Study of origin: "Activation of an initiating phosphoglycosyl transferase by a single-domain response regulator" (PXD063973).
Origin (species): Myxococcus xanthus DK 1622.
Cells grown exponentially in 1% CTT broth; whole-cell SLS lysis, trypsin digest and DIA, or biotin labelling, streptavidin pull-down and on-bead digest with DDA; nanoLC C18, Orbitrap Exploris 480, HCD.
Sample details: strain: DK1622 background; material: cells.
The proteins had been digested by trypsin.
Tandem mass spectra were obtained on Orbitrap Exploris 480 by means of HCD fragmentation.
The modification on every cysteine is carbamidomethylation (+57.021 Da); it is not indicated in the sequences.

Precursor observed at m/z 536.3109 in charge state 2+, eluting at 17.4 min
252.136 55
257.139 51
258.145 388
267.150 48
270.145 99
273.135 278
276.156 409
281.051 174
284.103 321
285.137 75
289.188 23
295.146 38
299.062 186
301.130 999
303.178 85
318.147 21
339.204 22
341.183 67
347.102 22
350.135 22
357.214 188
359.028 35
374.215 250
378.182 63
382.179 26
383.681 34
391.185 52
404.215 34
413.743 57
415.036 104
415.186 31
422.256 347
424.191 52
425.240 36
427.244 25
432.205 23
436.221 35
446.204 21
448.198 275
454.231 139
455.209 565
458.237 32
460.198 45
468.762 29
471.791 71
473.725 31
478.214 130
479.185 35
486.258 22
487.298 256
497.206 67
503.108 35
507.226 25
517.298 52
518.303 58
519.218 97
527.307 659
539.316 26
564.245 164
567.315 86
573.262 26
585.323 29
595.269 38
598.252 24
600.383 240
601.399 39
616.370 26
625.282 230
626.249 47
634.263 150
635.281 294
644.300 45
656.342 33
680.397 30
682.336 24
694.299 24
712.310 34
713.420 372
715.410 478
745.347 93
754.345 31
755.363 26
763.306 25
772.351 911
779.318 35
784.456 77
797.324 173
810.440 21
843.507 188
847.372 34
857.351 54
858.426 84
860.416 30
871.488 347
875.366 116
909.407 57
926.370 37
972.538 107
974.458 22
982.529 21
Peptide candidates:
* VTSAPVLDAAK (90%)
Formula: C47H82N12O16 | Error: +9.4 ppm | Bonds covered: 8 of 10 | Protein match: Acetylglutamate kinase (argB, Q1D264) | Protein's organism: Myxococcus xanthus | Neutral mass: 1070.607 Da | Residues the ladder does not order: A9-K11
Assignments: 289.188 y3, 404.215 y4, 517.298 y5, 616.370 y6, 713.420 y7, 357.214 y7^2+, 784.456 y8, 871.488 y9, 972.538 y10, 427.244 y9-18^2+, 270.145 b3-18, 341.183 b4-18, 527.307 parent-18^2+
Further peaks fit a co-eluting peptide: EVKDLLAAGR (2+), giving 303.178 y3, 374.215 y4, 487.298 y5, 585.323 b5, 600.383 y6, 715.410 y7, 843.507 y8